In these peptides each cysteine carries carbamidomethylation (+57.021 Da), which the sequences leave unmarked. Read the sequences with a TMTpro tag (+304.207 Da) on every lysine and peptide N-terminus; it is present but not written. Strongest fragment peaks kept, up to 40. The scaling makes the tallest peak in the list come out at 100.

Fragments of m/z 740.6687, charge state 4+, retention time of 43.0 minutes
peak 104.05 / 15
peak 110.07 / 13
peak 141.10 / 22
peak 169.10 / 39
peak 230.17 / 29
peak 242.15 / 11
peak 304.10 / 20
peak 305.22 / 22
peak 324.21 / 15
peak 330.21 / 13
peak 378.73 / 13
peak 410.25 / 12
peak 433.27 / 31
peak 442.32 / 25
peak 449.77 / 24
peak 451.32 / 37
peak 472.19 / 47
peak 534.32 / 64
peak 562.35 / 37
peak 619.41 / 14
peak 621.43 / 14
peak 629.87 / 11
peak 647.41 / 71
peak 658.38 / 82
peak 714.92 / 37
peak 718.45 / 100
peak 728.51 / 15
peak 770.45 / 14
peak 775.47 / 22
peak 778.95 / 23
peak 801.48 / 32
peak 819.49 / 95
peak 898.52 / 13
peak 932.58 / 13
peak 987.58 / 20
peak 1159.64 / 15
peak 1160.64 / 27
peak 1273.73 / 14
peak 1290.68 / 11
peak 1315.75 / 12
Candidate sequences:
  QTLATPAMGDIQIGMEDKK [99%]
Modifications: only the fixed ones; Calculated mass: 2958.6340 Da; Share of listed intensity explained: 75%; Bond coverage: 13 of 18; From protein: Regulating synaptic membrane exocytosis protein 1 (Rims1, Q99NE5); Residues: 1303-1321; Taxon: Mus musculus; Measured neutral mass: 2958.646 Da
Assignments: b4 at 718.45, b5 at 819.49, y6++ at 658.38, b3 at 647.41, b2 at 534.32, PAMGD internal at 472.19, PA internal at 169.10, y1 at 451.32, y7++ at 714.92, b5-H2O at 801.48, b1 at 433.27, y2++ at 442.32, y8++ at 778.95, intact tag at 305.22, PA-CO internal at 141.10, MGD internal at 304.10, b7 at 987.58, imm. M at 104.05, a3 at 619.41, y8-NH3++ at 770.45, y6 at 1315.75, y5++ at 629.87, b10 at 1290.68, IQ internal at 242.15

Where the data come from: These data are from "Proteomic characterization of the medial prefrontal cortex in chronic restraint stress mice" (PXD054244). Source species: Mus musculus. Conditions of this sample: material: medial prefrontal cortex. Digestion protease: trypsin. The spectra were recorded on Orbitrap Fusion Lumos.